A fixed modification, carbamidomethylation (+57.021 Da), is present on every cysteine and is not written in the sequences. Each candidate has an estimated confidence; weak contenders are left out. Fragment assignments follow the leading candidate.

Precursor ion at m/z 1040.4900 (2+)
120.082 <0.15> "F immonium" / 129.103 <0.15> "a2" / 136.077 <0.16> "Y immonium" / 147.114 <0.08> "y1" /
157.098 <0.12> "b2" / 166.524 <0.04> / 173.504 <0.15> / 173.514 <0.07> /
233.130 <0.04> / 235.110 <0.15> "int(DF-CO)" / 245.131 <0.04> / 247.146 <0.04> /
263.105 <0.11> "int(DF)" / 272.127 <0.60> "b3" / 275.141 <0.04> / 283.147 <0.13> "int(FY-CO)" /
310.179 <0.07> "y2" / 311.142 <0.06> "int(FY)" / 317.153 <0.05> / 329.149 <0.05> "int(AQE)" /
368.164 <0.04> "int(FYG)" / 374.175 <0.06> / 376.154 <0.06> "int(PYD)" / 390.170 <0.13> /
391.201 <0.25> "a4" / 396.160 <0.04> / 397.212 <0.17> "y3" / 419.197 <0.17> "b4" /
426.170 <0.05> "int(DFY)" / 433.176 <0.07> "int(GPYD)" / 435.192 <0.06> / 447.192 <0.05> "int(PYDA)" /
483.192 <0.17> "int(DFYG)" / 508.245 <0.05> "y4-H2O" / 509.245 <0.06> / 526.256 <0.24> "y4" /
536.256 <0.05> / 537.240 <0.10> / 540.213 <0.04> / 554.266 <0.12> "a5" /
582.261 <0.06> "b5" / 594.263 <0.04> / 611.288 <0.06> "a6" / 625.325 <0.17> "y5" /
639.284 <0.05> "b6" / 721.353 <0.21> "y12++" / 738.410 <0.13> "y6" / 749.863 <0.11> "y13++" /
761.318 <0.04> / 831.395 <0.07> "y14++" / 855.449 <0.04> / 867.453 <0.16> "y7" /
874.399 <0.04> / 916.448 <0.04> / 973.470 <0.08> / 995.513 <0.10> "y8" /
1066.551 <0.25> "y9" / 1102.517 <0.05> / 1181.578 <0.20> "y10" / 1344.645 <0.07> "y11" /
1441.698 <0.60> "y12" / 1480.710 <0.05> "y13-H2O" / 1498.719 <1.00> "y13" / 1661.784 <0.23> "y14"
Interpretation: GVDFYGPYDAQELVESYK
Estimated probability: 99%
Close rivals: nothing close
Molecular formula: C96H134N20O32
Theoretical neutral mass: 2078.9473 Da
Backbone bonds with an ion: 16 of 17
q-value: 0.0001
Taxon: Saccharomyces cerevisiae
Residues the ladder does not order: G1-V2

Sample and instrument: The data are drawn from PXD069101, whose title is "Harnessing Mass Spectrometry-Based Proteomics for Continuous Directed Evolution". Organism of origin: Saccharomyces cerevisiae. Sample conditions: method: nano C18 LC, Orbitrap Fusion DDA, label-free. Protease for the digest: trypsin. The spectra were recorded with HCD fragmentation.